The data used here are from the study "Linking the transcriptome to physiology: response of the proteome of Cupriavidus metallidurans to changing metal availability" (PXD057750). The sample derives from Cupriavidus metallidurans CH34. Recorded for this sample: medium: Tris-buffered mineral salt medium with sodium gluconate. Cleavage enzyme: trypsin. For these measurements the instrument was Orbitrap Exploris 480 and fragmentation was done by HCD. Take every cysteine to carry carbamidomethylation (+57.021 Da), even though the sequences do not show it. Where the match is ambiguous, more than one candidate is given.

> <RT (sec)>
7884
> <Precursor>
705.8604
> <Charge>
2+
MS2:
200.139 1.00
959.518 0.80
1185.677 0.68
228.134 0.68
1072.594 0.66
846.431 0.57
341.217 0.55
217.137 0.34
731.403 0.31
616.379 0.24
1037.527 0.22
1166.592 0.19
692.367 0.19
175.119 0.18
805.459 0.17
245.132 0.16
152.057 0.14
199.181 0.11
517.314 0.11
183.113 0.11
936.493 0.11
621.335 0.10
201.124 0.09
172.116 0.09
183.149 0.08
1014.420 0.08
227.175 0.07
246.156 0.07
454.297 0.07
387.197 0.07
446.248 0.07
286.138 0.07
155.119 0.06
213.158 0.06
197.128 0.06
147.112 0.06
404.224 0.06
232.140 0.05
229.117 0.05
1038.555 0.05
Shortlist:
1. MLETMLAFVEAR [99%]
Calculated mass: 1409.7047 Da
Matched intensity: 19%
Bond coverage: 8 of 11
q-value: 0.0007
From protein: N-Formylglutamate amidohydrolase (hutG1, Q1LJF3)
Protein positions: 260-271
Measured neutral mass: 1409.706 Da
Residues the ladder does not order: M1-L2, F8-E10
Labelled peaks:
175.119	y1
217.137	a2
245.132	b2
246.156	y2
621.335	y5
692.367	y6
805.459	y7
936.493	y8
1037.527	y9
1166.592	y10